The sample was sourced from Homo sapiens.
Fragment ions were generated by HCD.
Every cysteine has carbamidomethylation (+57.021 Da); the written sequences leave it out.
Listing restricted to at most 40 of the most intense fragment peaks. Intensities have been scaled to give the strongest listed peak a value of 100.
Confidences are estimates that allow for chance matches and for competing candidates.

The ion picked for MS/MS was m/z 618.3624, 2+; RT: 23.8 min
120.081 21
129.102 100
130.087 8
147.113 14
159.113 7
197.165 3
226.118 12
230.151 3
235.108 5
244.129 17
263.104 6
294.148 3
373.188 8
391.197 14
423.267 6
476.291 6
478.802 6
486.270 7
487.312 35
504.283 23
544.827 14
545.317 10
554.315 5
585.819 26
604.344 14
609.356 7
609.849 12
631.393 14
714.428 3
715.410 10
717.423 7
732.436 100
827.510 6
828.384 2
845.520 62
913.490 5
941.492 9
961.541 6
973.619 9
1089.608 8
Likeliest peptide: FDKITSRIQK [99%]
Modified residues: none | Molecular formula: C55H94N16O16 | Calculated mass: 1234.7034 Da | Error: +5.6 ppm | From protein: Ribonucleoside-diphosphate reductase large subunit (RRM1, P23921) | Residues: 15-24 | Species: Homo sapiens | Order taken from the database: S6-I8
Explained peaks: 120.08 -> immonium F, 129.10 -> y1-H2O, 130.09 -> y1-NH3, 147.11 -> y1, 235.11 -> a2, 244.13 -> int. DK, 263.10 -> b2, 373.19 -> b3-H2O, 391.20 -> b3, 423.27 -> y7(2+), 476.29 -> a4, 478.80 -> y8-NH3(2+), 486.27 -> b4-H2O, 487.31 -> y8(2+), 504.28 -> b4, 544.83 -> y9(2+), 609.36 -> p-H2O(2+), 609.85 -> p-NH3(2+), 631.39 -> y5, 714.43 -> y6-H2O, 715.41 -> y6-NH3, 732.44 -> y6, 827.51 -> y7-H2O, 845.52 -> y7, 961.54 -> b8, 973.62 -> y8, 1089.61 -> b9